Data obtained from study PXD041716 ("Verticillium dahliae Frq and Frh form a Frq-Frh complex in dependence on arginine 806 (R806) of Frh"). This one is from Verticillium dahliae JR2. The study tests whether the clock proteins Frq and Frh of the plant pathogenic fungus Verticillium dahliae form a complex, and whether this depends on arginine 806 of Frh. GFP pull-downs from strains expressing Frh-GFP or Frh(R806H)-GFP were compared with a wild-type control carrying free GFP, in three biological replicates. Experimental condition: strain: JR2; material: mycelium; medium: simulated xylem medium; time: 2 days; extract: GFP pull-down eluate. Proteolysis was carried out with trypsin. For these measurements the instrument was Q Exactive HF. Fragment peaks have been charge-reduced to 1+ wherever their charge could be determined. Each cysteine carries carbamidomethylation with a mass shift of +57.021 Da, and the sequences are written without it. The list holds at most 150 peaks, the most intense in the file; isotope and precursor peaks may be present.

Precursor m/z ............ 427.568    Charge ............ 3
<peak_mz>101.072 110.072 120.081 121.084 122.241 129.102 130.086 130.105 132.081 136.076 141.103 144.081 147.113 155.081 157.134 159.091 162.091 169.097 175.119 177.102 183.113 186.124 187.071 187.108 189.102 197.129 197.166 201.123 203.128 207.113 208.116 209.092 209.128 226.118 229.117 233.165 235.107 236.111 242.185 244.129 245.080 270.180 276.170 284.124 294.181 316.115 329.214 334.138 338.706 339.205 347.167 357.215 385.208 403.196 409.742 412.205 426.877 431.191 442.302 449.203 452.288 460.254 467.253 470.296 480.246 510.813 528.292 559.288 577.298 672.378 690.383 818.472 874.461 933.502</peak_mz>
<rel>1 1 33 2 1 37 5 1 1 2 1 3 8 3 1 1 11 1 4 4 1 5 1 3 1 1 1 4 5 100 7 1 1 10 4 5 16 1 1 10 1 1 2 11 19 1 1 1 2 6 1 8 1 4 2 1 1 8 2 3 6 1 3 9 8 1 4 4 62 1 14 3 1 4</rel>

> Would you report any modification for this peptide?
None to report.

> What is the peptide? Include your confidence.
SFLDKLPGEFK
P(correct): 99%
Other contenders: none

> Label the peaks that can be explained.
120.08 F immonium
121.08 F immonium isotope
129.10 y1-H2O
130.09 y1-NH3
130.11 y1-H2O isotope
147.11 y1
155.08 PG internal
187.07 GE internal
201.12 LD-CO internal
207.11 a2
208.12 a2 isotope
229.12 LD internal
235.11 b2
236.11 b2 isotope
242.19 KL internal
244.13 DK internal
276.17 y2-H2O
284.12 PGE internal
294.18 y2
334.14 GEF internal
357.22 LDK internal
409.74 y7 2+
431.19 PGEF internal
467.25 y8 2+
470.30 LDKL internal
480.25 y4
559.29 y5-H2O
577.30 y5
672.38 y6-H2O
690.38 y6
818.47 y7
933.50 y8

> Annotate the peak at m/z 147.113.
The signal at m/z 147.113 is annotated y1: the last residue (K), charge 1+.